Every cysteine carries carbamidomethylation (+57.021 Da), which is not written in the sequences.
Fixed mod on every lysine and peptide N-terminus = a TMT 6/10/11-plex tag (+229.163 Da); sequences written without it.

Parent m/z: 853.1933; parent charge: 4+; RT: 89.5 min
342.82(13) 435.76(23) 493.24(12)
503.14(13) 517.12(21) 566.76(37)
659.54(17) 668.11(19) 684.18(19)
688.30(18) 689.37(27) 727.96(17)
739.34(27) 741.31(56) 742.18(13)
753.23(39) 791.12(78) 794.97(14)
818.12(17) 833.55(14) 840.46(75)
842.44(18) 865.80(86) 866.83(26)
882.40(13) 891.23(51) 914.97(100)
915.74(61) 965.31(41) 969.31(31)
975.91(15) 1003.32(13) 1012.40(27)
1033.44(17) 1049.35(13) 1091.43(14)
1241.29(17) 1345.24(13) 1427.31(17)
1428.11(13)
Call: AALAGGTTMIIDHVVPEPESSLTEAYEK with a sodium ion in place of a proton (+21.982 Da) (unlocalised) 40%; else something unlisted 60%
Observed mass: 3408.744 Da
Assignments: y3 at 668.11, y16^3 at 689.37, y17^3 at 727.96, y4 at 739.34, b13^2 at 741.31, b7-18 or y11^2 at 753.23, b14^2 at 791.12, b15^2 at 840.46, y13^2 at 865.80, y15^2 at 965.31, y6 at 969.31, y25^3 at 975.91, b9 at 1003.32, y16^2 at 1033.44, y17^2 at 1091.43

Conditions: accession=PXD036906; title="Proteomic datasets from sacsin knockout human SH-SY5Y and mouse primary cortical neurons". Species sampled: Mus musculus. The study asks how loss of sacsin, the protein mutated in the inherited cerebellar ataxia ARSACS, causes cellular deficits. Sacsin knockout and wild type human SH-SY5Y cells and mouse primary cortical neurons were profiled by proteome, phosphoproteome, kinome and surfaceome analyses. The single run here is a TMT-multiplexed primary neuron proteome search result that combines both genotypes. Lysates acetone precipitated, reduced, alkylated, trypsin digested, TMT labelled and mixed, high pH reversed-phase fractionated into 24 concatenated fractions; nanoLC C18 on Orbitrap Fusion Lumos in SPS-MS3 mode. Enzyme: trypsin. The fragmentation method was CID. Fragments were measured at unit resolution, so match them within 0.5 m/z.